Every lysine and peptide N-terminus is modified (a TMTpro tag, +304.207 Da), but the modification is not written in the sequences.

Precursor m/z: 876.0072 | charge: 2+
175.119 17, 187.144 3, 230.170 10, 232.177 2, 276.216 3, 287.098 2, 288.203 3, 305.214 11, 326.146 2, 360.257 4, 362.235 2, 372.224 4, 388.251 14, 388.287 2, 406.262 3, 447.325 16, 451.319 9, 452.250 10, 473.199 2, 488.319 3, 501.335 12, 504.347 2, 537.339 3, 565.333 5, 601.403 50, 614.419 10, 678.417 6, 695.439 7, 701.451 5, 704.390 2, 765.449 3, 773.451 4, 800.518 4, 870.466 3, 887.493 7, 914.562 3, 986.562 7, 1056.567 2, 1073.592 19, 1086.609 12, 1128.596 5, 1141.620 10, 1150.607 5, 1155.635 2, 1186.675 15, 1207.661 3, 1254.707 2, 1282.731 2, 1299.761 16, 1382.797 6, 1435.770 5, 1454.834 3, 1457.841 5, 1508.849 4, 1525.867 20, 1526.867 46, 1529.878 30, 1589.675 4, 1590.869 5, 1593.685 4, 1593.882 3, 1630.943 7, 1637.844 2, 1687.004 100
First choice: M[Oxidation]IISVNGDLVTIR
Confidence: 0.99
Chemical formula: C70[13C]7H136N18[15N]2O23S
Monoisotopic mass: 1749.9983 Da
Precursor mass error: +0.9 ppm
Explained intensity: 41%
Backbone bonds with an ion: 10 of 12
Order not fixed by the main ion series: G7-D8, V10-T11
Fragment annotation:
175.119 17 y1+, 187.144 3 n/a, 230.170 10 n/a, 232.177 2 n/a, 276.216 3 n/a, 287.098 2 internal-NGD, 288.203 3 y2+, 305.214 11 tag ion, 326.146 2 n/a, 360.257 4 n/a, 362.235 2 n/a, 372.224 4 y3-NH3+, 388.251 14 n/a, 388.287 2 n/a, 406.262 3 n/a, 447.325 16 n/a, 451.319 9 n/a, 452.250 10 b1+, 473.199 2 n/a, 488.319 3 y4+, 501.335 12 b2-CH4SO+, 504.347 2 n/a, 537.339 3 a2+, 565.333 5 b2+, 601.403 50 y5+, 614.419 10 b3-CH4SO+, 678.417 6 b3+, 695.439 7 n/a, 701.451 5 b4-CH4SO+, 704.390 2 n/a, 765.449 3 b4+, 773.451 4 y7+, 800.518 4 b5-CH4SO+, 870.466 3 y8-NH3+, 887.493 7 y8+, 914.562 3 b6-CH4SO+, 986.562 7 y9+, 1056.567 2 y10-NH3+, 1073.592 19 y10+, 1086.609 12 b8-CH4SO+, 1128.596 5 n/a, 1141.620 10 n/a, 1150.607 5 b8+, 1155.635 2 n/a, 1186.675 15 y11+, 1207.661 3 n/a, 1254.707 2 n/a, 1282.731 2 y12-NH3+, 1299.761 16 y12+, 1382.797 6 n/a, 1435.770 5 n/a, 1454.834 3 n/a, 1457.841 5 n/a, 1508.849 4 n/a, 1525.867 20 n/a, 1526.867 46 n/a, 1529.878 30 n/a, 1589.675 4 n/a, 1590.869 5 n/a, 1593.685 4 n/a, 1593.882 3 n/a, 1630.943 7 n/a, 1637.844 2 n/a, 1687.004 100 n/a

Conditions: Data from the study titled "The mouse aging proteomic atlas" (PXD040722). This one is from Mus musculus. Sample conditions: strain: C57BL/6J; genotype: wild type; mixed in run: ages 6, 15, 24 and 30 months. Proteins were subjected to digestion with trypsin. Run on Orbitrap Fusion Lumos.